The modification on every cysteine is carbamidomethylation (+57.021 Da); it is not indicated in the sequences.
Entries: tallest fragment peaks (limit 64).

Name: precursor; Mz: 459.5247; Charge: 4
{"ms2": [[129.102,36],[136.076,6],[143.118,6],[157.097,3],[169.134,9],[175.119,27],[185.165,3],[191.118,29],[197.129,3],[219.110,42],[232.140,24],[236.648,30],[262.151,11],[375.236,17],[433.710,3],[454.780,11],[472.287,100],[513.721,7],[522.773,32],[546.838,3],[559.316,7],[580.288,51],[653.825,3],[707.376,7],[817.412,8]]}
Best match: GKDGKLPVIIASPSPISR (probable, 90%)
Mods: none
Mass error: +1.1 ppm
Explained intensity: 46%
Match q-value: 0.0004
From protein: Mce/MlaD domain-containing protein (PP_0140, Q88RI9)
Position in protein: 125-142
Taxon: Pseudomonas putida
Fragment matches: 169.13 (int PV-CO) | 175.12 (y1) | 197.13 (int PV) | 236.65 (y4++) | 262.15 (y2) | 375.24 (y3) | 454.78 (b9++) | 472.29 (y4) | 546.84 (b11++) | 559.32 (y5)

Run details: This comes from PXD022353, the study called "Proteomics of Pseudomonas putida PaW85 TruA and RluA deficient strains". Origin (species): Pseudomonas putida KT2440. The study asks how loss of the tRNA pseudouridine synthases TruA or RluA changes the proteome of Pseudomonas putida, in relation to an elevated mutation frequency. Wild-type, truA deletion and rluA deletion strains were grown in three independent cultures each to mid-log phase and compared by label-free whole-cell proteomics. Experimental condition: strain: PaW85 (KT2440 isogenic); material: whole cells; genotype: wild type; medium: M9 glucose + casamino acids; time: mid-log phase. The protease used was trypsin. Instrument for these spectra: LTQ Orbitrap XL.